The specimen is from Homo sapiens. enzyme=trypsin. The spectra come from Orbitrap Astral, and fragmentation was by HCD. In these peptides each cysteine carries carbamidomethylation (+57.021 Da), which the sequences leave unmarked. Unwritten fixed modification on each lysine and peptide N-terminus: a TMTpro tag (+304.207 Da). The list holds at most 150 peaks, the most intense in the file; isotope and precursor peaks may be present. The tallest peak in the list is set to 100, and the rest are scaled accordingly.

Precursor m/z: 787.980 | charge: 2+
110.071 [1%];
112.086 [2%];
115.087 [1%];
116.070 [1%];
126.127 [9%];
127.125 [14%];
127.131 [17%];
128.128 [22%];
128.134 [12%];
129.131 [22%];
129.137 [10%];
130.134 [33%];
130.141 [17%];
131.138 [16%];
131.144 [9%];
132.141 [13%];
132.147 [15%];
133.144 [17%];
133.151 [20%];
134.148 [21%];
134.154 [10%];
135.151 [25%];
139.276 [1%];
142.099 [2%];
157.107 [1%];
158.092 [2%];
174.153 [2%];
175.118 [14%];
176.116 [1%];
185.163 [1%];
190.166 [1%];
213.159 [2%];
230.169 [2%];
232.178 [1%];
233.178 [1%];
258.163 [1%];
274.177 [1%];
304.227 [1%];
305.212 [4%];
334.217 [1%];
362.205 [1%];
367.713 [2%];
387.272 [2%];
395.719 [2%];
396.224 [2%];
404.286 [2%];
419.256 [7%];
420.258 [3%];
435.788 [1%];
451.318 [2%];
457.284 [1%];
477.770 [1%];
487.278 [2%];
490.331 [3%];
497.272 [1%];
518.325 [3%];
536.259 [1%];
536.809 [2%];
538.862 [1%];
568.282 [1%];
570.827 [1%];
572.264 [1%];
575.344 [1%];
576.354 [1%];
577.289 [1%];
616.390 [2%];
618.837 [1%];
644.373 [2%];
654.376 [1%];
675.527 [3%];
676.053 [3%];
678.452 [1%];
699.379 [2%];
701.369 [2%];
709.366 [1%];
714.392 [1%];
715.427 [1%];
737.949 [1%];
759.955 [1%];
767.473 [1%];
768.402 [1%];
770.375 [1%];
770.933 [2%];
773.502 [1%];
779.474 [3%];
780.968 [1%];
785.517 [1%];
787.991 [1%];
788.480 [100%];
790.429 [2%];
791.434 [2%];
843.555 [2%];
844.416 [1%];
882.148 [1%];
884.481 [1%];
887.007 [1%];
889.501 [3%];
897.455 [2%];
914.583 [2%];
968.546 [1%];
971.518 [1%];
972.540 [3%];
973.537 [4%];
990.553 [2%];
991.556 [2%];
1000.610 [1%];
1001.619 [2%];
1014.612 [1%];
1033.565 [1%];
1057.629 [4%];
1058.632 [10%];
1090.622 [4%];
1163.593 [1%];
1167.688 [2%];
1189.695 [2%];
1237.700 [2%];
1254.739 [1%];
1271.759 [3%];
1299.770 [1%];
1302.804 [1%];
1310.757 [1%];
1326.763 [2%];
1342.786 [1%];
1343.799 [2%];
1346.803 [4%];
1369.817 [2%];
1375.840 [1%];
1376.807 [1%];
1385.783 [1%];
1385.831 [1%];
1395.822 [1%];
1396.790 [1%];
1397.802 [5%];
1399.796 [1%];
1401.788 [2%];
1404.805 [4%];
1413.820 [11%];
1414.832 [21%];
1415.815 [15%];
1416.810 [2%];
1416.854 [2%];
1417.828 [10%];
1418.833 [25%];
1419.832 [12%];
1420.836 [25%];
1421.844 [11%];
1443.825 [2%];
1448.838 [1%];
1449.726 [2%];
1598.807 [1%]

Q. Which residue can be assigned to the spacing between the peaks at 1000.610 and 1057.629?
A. The gap comes to 57.019. The residue that fits is glycine (G), residue mass 57.021.

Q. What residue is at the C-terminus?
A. It is arginine (R).

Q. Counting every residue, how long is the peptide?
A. 13 residues in total.

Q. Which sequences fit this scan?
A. NVGSAGVTVVIVR (confident)

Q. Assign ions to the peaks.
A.
112.086 → imm(R-NH3)
126.127 → reporter
127.125 → reporter
127.131 → reporter
128.128 → reporter
128.134 → reporter
129.131 → reporter
129.137 → reporter
130.134 → reporter
130.141 → reporter
131.138 → reporter
131.144 → reporter
132.141 → reporter
132.147 → reporter
133.144 → reporter
133.151 → reporter
134.148 → reporter
134.154 → reporter
135.151 → reporter
157.107 → y(1)-H2O+
158.092 → y(1)-NH3+
175.118 → y(1)+
305.212 → tag ion
387.272 → y(3)+
419.256 → b(1)+
420.258 → b(1)+ iso1
490.331 → a(2)+
518.325 → b(2)+
575.344 → b(3)+
644.373 → b(4)-H2O+
779.474 → parent-NH3++
785.517 → y(7)+
790.429 → b(6)+
889.501 → b(7)+
972.540 → b(8)-H2O+
973.537 → b(8)-NH3+
990.553 → b(8)+
991.556 → b(8)+ iso1
1000.610 → y(10)+
1057.629 → y(11)+